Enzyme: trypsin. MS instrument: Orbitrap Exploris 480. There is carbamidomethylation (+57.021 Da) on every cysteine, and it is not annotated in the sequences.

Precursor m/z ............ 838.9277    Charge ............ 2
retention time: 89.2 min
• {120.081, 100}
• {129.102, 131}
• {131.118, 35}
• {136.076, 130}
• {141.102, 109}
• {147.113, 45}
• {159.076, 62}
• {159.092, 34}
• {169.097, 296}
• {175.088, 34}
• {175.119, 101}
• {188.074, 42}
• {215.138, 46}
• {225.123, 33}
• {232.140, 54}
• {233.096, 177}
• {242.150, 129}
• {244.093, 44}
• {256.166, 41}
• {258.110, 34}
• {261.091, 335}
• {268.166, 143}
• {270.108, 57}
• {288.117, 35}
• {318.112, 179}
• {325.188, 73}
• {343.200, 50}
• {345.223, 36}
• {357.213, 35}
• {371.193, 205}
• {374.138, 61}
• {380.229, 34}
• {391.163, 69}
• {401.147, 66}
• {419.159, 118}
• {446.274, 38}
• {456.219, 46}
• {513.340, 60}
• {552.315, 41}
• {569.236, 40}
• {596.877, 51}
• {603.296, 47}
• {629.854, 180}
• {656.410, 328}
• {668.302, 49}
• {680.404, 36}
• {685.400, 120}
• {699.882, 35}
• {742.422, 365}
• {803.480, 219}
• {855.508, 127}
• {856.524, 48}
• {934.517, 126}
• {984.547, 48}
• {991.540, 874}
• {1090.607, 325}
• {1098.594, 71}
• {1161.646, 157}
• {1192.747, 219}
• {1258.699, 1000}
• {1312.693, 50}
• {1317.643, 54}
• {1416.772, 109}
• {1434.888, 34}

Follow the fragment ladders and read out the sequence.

Precursor record: m/z 838.9277 | charge 2+ | neutral mass 1675.841 Da.

Series: y; read from: C-terminus; start: water plus a proton (19.018):
y1 175.119: +156.101 = R
y2 232.140: +57.021 = G
y3 345.223: +113.083 = L/I
y4 446.274: +101.051 = T
y6 656.410: +210.136 = possibly L/I + P
y7 803.480: +147.070 = F
y8 934.517: +131.037 = M
y9 991.540: +57.023 = G
y10 1090.607: +99.067 = V
y11 1161.646: +71.039 = A
y12 1258.699: +97.053 = P
y14 1416.772: +158.073 = possibly A + S, or G + T
Subtract the last y ion from the whole peptide (MH+): 260.08 = possibly E + M

Beginning at a proton (1.007), read the b ions from the N-terminus:
b2 261.091: +260.084 = possibly E + M
b3 318.112: +57.021 = G
b4 419.159: +101.047 = T

Reading, N- to C-terminus: [260.084 Da]GTPAVGMF[210.136 Da]TLGR (unresolved stretches are given as masses). Each L may be isoleucine.

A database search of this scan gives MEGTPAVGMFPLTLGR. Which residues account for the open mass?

- ME: calculated 260.083, observed 260.084
- PL: calculated 210.137, observed 210.136
The peptide's calculated mass is 1675.843 Da.

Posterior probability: 99%
Assigned peaks: 175.119 is y1, 232.140 is y2, 345.223 is y3, 446.274 is y4, 656.410 is y6, 803.480 is y7, 934.517 is y8, 991.540 is y9, 1090.607 is y10, 1161.646 is y11, 1258.699 is y12, 629.854 is y12^2, 1416.772 is y14, 261.091 is b2, 318.112 is b3, 419.159 is b4, 699.882 is y14-18^2, 401.147 is b4-18, 569.236 is b6-18, 668.302 is b7-18, 233.096 is a2, 391.163 is a4, 141.102 is int. PA-28, 159.076 is int. GT, 169.097 is int. PA, 215.138 is int. LT, 268.166 is int. PAV, 270.108 is int. EGT-18, 288.117 is int. EGT, 325.188 is int. PAVG, 603.296 is int. PAVGMF, 120.081 is immonium F